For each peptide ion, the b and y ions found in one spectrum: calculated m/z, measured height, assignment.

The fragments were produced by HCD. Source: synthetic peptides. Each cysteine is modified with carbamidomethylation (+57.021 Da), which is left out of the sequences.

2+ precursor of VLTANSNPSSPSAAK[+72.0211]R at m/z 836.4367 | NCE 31
-----
175.119:16.5 "y1"
213.160:19.3 "b2"
314.207:8.1 "b3"
375.235:5.2 "y2"
385.245:3.1 "b4"
438.233:3.0 "y8(2+)"
446.272:9.1 "y3"
486.759:6.3 "y9(2+)"
499.287:2.5 "b5"
517.309:1.8 "y4"
543.781:0.9 "y10(2+)"
586.320:2.2 "b6"
604.341:3.4 "y5"
700.362:0.2 "b7"
701.394:28.4 "y6"
788.426:3.3 "y7"
875.458:10.2 "y8"
971.479:1.6 "b10"
972.511:100.0 "y9"
1086.554:18.4 "y10"
1173.586:11.8 "y11"
1287.629:13.2 "y12"
1358.666:5.8 "y13"
1459.714:5.8 "y14"
-----

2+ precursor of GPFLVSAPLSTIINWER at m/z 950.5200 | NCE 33
-----
155.081:13.1 "b2"
175.119:6.5 "y1"
302.150:29.0 "b3"
304.162:1.4 "y2"
415.234:11.8 "b4"
490.241:2.1 "y3"
514.302:4.1 "b5"
601.334:1.2 "b6"
604.284:4.2 "y4"
614.838:0.8 "y10(2+)"
672.372:2.7 "b7"
717.368:3.0 "y5"
769.424:0.2 "b8"
830.452:2.3 "y6"
882.508:0.3 "b9"
931.500:3.5 "y7"
1018.532:6.0 "y8"
1131.616:3.4 "y9"
1183.672:0.3 "b12"
1228.668:100.0 "y10"
1299.706:22.1 "y11"
1386.738:67.8 "y12"
1485.806:24.8 "y13"
1598.890:4.6 "y14"
1745.958:1.6 "y15"
-----

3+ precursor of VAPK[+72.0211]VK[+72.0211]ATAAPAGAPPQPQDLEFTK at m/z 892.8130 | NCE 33
-----
147.113:12.4 "y1"
171.113:5.2 "b2"
248.160:8.8 "y2"
384.237:2.0 "b6(2+)"
395.229:9.3 "y3"
468.282:9.0 "b4"
489.251:3.6 "y8(2+)"
505.798:2.8 "b9(2+)"
524.271:5.5 "y4"
541.316:3.9 "b10(2+)"
567.350:4.3 "b5"
601.806:7.0 "y10(2+)"
637.356:6.5 "y5"
650.333:100.0 "y11(2+)"
752.383:2.2 "y6"
767.466:7.9 "b6"
798.407:1.8 "y15(2+)"
838.503:7.1 "b7"
850.473:8.9 "b17(2+)"
880.441:1.6 "y7"
939.551:3.6 "b8"
977.494:45.3 "y8"
1010.588:8.6 "b9"
1081.625:16.6 "b10"
1105.552:3.0 "y9"
1202.605:24.0 "y10"
1299.658:66.6 "y11"
1370.695:2.1 "y12"
1377.774:2.1 "b14"
1427.717:4.9 "y13"
1498.754:1.9 "y14"
1595.806:5.5 "y15"
-----

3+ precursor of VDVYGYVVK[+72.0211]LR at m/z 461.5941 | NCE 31
-----
175.119:16.4 "y1"
215.103:9.0 "b2"
244.663:1.8 "y3(2+)"
288.203:21.2 "y2"
294.197:13.1 "y4(2+)"
314.171:6.7 "b3"
343.732:2.0 "y5(2+)"
477.234:1.5 "b4"
488.319:62.4 "y3"
534.256:9.9 "b5"
535.306:0.3 "y8(2+)"
587.388:100.0 "y4"
686.456:22.4 "y5"
697.319:9.3 "b6"
796.388:5.0 "b7"
849.519:1.7 "y6"
895.456:0.4 "b8"
906.541:8.6 "y7"
1069.604:2.3 "y8"
1095.572:0.3 "b9"
-----

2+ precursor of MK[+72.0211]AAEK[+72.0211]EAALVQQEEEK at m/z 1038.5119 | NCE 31
-----
147.113:14.8 "y1"
276.155:9.6 "y2"
332.164:100.0 "b2"
403.201:94.8 "b3"
405.198:18.8 "y3"
474.238:43.9 "b4"
534.241:27.5 "y4"
537.760:0.9 "b9(2+)"
603.281:34.0 "b5"
662.299:41.3 "y5"
790.358:54.2 "y6"
803.397:28.1 "b6"
837.415:0.5 "y14(2+)"
889.426:60.3 "y7"
932.439:30.9 "b7"
972.992:3.4 "y16(2+)"
1002.510:56.2 "y8"
1073.547:48.2 "y9"
1144.584:65.4 "y10"
1187.598:6.4 "b10"
1273.627:57.6 "y11"
1473.743:33.9 "y12"
1602.786:8.7 "y13"
1673.823:32.0 "y14"
1744.860:18.0 "y15"
-----

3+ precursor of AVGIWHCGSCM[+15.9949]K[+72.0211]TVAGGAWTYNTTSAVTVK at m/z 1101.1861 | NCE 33
-----
147.113:24.4 "y1"
171.113:25.9 "b2"
228.134:51.9 "b3"
347.229:44.5 "y3"
806.462:52.3 "y8"
881.409:39.6 "b8"
920.505:66.2 "y9"
930.913:44.0 "b17(2+)"
1083.568:95.1 "y10"
1184.616:100.0 "y11"
1349.596:42.8 "b24(2+)"
1370.695:85.9 "y12"
1555.775:82.0 "y15"
1626.812:47.1 "y16"
-----

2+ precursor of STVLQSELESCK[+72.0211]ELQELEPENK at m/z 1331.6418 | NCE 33
-----
261.156:18.7 "y2"
288.155:11.8 "b3"
487.251:100.0 "y4"
858.420:15.6 "y7"
-----